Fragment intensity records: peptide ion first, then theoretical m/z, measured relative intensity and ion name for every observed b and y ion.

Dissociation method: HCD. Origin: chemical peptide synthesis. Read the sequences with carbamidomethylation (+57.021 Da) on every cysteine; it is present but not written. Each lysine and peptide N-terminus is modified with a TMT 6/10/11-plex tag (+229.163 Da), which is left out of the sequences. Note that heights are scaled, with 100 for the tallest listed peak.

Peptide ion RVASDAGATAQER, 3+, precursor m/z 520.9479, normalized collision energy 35
175.1190 17 y1
304.1616 4 y2
322.2081 4 b4++
379.7216 100 b5++
415.2401 7 b6++
432.2201 7 y3
443.7508 5 b7++
479.2694 11 b8++
503.2572 19 y4
529.7932 19 b9++
565.3118 13 b10++
604.3049 28 y5
629.3411 14 b11++
675.3420 8 y6
693.8624 11 b12++
732.3635 22 y7
758.4358 6 b5
803.4006 38 y8
886.4944 4 b7

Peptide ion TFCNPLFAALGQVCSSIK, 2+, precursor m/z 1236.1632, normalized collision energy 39
331.2179 38 b1
376.2757 80 y1
478.2863 29 b2
489.3598 24 y2
576.3918 27 y3
638.3170 39 b3
663.4238 31 y4
752.3599 100 b4
823.4545 39 y5
849.4127 24 b5
922.5229 25 y6
962.4967 46 b6
1050.5815 8 y7
1107.6029 38 y8
1109.5651 37 b7
1180.6022 33 b8
1220.6870 21 y9
1251.6394 24 b9
1291.7241 22 y10
1362.7612 21 y11
1364.7234 12 b10
1421.7449 5 b11
1509.8297 11 y12
1549.8035 4 b12
1622.9137 2 y13
1719.9666 9 y14

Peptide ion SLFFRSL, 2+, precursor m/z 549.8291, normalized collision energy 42
132.1019 22 y1
219.1339 21 y2
317.2022 33 b1
375.2350 7 y3
430.2863 76 b2
440.7657 18 b5++
484.2818 9 b6++
522.3035 9 y4
577.3547 100 b3
669.3719 15 y5
724.4232 23 b4
782.4559 11 y6

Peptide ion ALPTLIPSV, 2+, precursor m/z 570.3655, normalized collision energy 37
205.1183 26 y2
301.2073 25 b1
302.1711 100 y3
414.2914 70 b2
511.3441 2 b3
612.3918 50 b4
725.4759 92 b5
838.5599 25 b6

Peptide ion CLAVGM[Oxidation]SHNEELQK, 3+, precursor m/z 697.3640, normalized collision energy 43
376.2757 75 y1
390.2009 60 b1
503.2849 49 b2
504.3343 48 y2
551.2728 1 b8++
563.8063 4 y7++
574.3220 100 b3
608.2943 2 b9++
617.4184 32 y3
672.8156 3 b10++
673.3904 46 b4
730.4119 56 b5
746.4610 19 y4
875.5035 13 y5
877.4473 7 b6
964.4794 3 b7
989.5465 13 y6

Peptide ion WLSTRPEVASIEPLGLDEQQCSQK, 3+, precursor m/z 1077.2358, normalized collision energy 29
376.2757 37 y1
416.2495 14 b1
437.2608 3 b5++
504.3343 15 y2
529.3336 10 b2
550.3085 7 b7++
591.3663 27 y3
616.3656 2 b3
635.3613 5 b9++
678.8773 19 b10++
735.4193 20 b11++
751.3970 40 y4
799.9406 100 b12++
816.4167 28 y12++
848.4670 20 b13++
873.5144 9 b5
879.4556 28 y5
905.0090 20 b14++
933.5198 29 b15++
990.0618 14 b16++
1007.5142 19 y6
1047.5753 37 b17++
1099.6097 4 b7
1112.0966 10 b18++
1136.5568 34 y7
1176.1259 11 b19++
1240.1552 7 b20++
1251.5837 25 y8
1269.7153 5 b9
1351.1869 6 y22++
1356.7473 7 b10
1364.6677 10 y9
1407.7289 8 y23++
1421.6892 26 y10
1469.8314 11 b11
1534.7733 6 y11
1598.8740 35 b12
1631.8260 31 y12
1760.8687 4 y13
1809.0107 5 b14

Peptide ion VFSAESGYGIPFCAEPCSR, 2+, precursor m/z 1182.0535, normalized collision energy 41
175.1190 23 y1
262.1510 14 y2
329.2386 78 b1
422.1816 6 y3
476.3070 46 b2
519.2344 100 y4
563.3391 51 b3
634.3762 29 b4
648.2770 4 y5
719.3141 12 y6
763.4188 46 b5
850.4508 22 b6
879.3447 12 y7
907.4723 35 b7
1026.4132 4 y8
1070.5356 27 b8
1123.4659 64 y9
1127.5570 64 b9
1240.6411 14 b10
1293.5714 18 y11
1513.6562 10 y13
1600.6882 15 y14
1729.7308 3 y15
1800.7679 4 y16
1887.8000 4 y17

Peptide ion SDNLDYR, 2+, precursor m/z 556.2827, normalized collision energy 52
175.1190 72 y1
317.2022 10 b1
338.1823 100 y2
432.2292 42 b2
453.2092 1 y3
546.2721 27 b3
659.3562 2 b4
680.3362 3 y5
774.3831 3 b5